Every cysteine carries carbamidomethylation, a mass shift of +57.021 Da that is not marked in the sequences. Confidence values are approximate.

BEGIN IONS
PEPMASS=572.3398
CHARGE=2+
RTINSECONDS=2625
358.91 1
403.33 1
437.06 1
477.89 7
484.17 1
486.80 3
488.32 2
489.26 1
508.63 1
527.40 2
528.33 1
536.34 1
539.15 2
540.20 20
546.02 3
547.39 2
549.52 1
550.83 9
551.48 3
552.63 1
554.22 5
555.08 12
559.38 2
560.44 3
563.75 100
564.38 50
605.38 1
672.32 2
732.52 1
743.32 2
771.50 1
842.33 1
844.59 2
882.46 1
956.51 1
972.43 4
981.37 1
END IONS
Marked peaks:
- b5, 559.38
- b6 +L, 672.32
- parent-H2O^2, 563.75
Peptide: MGLAWLLLAR (confidence 0.98)
Modified residues: none
Molecular formula: C54H90N14O11S
Calculated monoisotopic mass: 1142.6634 Da
Precursor error: +1.4 ppm
Intensity explained: 41%
Protein's organism: Mus musculus
Measured neutral mass: 1142.665 Da
Residues the ladder does not order: M1-W5, L7-R10

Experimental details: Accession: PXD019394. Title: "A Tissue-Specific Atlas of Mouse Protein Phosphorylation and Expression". Sample source (organism): Mus musculus. Sample details: run type: fraction series; material: testis; extract: phosphopeptides, SCX-IMAC enrichment; fraction: 9. Enzyme: trypsin. MS/MS on LTQ Orbitrap, fragmentation by CID. Fragment tolerance: 0.5 m/z.